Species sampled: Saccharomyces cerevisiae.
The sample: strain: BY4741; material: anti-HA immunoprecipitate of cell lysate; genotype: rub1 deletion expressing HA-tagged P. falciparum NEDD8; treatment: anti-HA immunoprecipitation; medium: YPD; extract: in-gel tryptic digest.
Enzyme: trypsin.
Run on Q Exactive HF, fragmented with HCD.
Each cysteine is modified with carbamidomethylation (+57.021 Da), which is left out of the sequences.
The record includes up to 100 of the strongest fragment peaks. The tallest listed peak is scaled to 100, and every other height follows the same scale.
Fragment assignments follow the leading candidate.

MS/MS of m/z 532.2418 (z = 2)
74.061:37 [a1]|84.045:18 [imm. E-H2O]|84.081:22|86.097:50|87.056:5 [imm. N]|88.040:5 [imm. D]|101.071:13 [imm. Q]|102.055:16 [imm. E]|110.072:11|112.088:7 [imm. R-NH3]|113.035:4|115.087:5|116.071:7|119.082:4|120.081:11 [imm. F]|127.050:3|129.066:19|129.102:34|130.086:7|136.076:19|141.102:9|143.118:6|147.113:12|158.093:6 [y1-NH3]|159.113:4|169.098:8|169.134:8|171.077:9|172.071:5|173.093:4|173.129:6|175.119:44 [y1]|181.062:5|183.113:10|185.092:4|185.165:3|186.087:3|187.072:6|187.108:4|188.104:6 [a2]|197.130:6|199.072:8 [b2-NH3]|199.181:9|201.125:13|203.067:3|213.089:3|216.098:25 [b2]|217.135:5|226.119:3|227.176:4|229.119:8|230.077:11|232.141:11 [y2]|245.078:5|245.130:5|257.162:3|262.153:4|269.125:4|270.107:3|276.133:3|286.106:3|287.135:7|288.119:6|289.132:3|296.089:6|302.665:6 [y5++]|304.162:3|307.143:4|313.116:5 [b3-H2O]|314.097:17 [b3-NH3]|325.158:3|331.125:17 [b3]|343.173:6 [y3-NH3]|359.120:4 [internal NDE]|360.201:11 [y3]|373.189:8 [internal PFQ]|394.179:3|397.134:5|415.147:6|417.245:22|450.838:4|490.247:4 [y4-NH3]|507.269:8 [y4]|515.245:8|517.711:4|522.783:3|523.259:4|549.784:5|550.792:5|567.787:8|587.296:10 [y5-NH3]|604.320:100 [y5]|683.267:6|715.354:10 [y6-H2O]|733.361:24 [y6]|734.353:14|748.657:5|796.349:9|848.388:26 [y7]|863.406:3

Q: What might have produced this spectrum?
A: TNDEPFQGR
P(correct): 99%

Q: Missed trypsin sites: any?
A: There are none.